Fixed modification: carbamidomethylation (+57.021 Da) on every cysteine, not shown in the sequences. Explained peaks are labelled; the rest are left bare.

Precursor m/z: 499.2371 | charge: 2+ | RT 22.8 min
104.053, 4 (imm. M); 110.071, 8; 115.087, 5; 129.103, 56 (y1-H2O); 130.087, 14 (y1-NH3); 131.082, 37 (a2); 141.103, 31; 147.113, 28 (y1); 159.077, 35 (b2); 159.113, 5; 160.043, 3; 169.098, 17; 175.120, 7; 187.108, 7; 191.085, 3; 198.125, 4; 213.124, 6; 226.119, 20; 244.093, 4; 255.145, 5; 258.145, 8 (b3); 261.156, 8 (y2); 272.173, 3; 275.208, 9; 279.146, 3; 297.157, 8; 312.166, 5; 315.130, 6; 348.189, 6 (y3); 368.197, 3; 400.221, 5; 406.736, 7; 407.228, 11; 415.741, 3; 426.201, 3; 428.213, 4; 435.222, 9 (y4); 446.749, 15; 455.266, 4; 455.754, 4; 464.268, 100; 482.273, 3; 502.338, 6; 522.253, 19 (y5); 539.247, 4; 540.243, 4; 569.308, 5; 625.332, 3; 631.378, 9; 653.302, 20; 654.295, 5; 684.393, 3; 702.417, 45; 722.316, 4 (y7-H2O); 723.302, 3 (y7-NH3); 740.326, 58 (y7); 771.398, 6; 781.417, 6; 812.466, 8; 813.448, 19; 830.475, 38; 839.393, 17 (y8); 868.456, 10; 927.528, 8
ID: SAVSMSSSNK
Posterior probability: 99%
Mods: none | Calculated monoisotopic mass: 996.4546 Da | Precursor error: +5.0 ppm | Share of listed intensity explained: 37% | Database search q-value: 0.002 | Species: Bombyx mori | Measured neutral mass: 996.460 Da | Specificity: one end was not made by the enzyme

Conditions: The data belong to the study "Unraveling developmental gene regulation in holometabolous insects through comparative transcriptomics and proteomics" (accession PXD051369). The sample analysed here came from Bombyx mori. Recorded for this sample: material: whole animal; time: pupa, day 3 post-pupation; stage: pupa. The peptides result from digestion with trypsin. The instrument was Orbitrap Exploris 480, and the fragmentation method was HCD.